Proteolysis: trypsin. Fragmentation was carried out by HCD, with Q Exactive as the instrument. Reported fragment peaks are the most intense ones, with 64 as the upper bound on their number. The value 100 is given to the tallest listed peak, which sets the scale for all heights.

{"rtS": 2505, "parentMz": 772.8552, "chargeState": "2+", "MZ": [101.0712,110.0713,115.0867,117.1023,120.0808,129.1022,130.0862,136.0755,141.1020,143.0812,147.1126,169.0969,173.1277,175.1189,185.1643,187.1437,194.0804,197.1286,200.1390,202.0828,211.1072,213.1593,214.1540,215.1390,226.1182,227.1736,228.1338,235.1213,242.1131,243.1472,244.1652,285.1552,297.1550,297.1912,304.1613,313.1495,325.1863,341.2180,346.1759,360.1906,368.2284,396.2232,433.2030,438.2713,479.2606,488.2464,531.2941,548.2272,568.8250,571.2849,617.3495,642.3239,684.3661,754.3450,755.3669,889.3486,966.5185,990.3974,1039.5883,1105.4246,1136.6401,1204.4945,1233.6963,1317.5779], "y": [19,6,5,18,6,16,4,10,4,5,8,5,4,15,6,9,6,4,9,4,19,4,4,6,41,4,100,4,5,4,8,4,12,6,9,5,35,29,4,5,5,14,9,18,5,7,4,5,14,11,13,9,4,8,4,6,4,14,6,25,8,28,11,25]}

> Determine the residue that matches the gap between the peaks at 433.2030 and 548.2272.
The distance between the peaks is 115.0242, which fits the residue mass of aspartate (D), 115.0269.

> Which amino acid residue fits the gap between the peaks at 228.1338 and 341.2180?
The gap amounts to 113.0842; the matching residue is leucine or isoleucine (L/I) at residue mass 113.0841.

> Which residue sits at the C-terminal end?
Arginine, symbol R.

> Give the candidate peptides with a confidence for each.
VQIVDTDPEDEER, 0.99

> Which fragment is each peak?
101.0712 [Q immonium] | 175.1189 [y1] | 185.1643 [internal IV-CO] | 200.1390 [a2] | 211.1072 [b2-NH3] | 213.1593 [internal IV] | 228.1338 [b2] | 304.1613 [y2] | 341.2180 [b3] | 433.2030 [y3] | 548.2272 [y4] | 889.3486 [y7] | 990.3974 [y8] | 1105.4246 [y9] | 1204.4945 [y10] | 1317.5779 [y11]